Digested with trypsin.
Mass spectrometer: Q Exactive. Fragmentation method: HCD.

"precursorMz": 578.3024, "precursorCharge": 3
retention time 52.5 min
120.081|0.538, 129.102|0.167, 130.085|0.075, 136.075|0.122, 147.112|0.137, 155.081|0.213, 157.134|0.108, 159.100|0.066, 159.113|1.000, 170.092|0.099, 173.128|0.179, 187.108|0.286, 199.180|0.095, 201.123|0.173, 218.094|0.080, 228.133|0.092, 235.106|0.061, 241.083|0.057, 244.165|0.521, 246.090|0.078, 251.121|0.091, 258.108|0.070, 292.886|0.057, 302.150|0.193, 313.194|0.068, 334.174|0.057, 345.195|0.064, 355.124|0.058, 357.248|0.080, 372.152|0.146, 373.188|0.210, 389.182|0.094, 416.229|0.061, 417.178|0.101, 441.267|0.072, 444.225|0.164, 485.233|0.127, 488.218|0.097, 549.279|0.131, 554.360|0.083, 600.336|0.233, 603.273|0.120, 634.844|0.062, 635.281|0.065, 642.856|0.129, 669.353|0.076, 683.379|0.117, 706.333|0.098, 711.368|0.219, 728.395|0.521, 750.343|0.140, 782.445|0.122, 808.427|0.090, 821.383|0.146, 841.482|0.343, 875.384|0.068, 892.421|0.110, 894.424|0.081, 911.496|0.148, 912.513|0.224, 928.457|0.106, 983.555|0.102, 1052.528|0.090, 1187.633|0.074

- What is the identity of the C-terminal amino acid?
  The residue is lysine (K).

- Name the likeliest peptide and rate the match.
  SVFDPGFAAIQENLPK
Conf.: very strong, 99%

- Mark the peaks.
  147.11 y1+; 244.17 y2+; 357.25 y3+; 600.34 y5+; 728.40 y6+; 841.48 y7+; 912.51 y8+; 983.56 y9+; 1187.63 y11+; 642.86 y12++; 187.11 b2+; 334.17 b3+; 603.27 b6+; 750.34 b7+; 821.38 b8+; 892.42 b9+; 129.10 y1-H2O+; 130.09 y1-NH3+; 711.37 y6-NH3+; 159.11 a2+; 155.08 PG internal; 228.13 NL internal; 258.11 QE internal; 302.15 PGF internal; 372.15 QEN internal; 373.19 PGFA internal; 417.18 FDPG internal; 444.23 PGFAA internal; 485.23 IQEN internal; 120.08 Imm-F

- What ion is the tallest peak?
  The peak at m/z 159.113 is assigned to a2+, which represents the first 2 residues (SV), charge 1+, minus CO.